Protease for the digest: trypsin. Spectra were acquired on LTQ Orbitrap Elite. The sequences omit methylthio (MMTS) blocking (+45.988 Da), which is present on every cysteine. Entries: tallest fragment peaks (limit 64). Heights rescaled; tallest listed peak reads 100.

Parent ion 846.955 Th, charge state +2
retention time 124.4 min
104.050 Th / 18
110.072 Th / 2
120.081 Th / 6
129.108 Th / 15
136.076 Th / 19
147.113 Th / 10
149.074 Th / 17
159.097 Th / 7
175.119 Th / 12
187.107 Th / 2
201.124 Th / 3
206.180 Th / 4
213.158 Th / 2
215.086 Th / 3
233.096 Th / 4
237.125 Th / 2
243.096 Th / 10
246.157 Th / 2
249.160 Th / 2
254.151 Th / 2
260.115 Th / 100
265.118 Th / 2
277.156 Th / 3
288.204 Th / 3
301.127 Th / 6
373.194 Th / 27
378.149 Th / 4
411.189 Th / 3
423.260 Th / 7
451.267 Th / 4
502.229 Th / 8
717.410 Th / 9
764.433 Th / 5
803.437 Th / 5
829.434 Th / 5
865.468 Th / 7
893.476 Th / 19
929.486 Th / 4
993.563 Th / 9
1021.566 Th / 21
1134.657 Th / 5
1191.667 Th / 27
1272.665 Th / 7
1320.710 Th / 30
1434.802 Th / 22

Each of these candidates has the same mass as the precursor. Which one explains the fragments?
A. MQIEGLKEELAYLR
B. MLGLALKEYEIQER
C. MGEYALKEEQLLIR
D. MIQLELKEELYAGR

Pick A, MQIEGLKEELAYLR.

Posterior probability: 0.99
Assignments: 104.05 Imm-M, 136.08 Imm-Y, 175.12 y1+, 249.16 internal YL-CO, 277.16 internal YL, 288.20 y2+, 373.19 b3+, 451.27 y3+, 502.23 b4+, 717.41 y12++, 764.43 y6+, 893.48 y7+, 929.49 b8+, 1021.57 y8+, 1134.66 y9+, 1191.67 y10+, 1320.71 y11+